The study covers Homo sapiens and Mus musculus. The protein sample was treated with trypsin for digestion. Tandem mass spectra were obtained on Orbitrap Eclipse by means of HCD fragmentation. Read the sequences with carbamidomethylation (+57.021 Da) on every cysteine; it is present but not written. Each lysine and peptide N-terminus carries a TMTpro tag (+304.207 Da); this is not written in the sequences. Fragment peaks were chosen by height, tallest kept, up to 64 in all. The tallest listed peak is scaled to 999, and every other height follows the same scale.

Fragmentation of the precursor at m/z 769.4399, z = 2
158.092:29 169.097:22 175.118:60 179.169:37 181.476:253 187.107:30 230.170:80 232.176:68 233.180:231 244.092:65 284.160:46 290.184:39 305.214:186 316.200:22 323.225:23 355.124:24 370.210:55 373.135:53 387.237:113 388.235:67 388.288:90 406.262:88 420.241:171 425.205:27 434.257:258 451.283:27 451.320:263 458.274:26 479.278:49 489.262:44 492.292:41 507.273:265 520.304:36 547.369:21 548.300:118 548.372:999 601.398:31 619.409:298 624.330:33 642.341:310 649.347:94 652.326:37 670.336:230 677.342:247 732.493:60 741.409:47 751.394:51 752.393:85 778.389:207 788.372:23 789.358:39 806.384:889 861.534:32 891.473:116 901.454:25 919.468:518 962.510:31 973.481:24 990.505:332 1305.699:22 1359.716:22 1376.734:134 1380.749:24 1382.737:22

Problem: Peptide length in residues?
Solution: The peptide is 8 residues long.

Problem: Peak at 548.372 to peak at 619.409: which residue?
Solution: For a gap of 71.037, the match is alanine (A), with residue mass 71.037.

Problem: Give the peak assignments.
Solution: 548.372 y2 | 806.384 b4 | 919.468 b5 | 990.505 b6 | 619.409 y3 | 451.320 y1 | 434.257 b1 | 677.342 b3 | 778.389 a4 | 305.214 intact tag | 548.300 b2 | 891.473 a5 | 649.347 a3 | 406.262 a1 | 244.092 internal NE | 732.493 y4 | 373.135 internal NEE | 789.358 b4-NH3 | 520.304 a2 | 861.534 y5 | 601.398 y3-H2O | 962.510 a6 | 901.454 b5-H2O | 973.481 b6-NH3 | 355.124 internal NEE-H2O | 788.372 b4-H2O | 169.097 internal AP

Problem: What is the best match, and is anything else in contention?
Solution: ENEEIAPK
Probability: 99%

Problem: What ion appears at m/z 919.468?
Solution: m/z 919.468 is b5: the first 5 residues (ENEEI), charge 1+.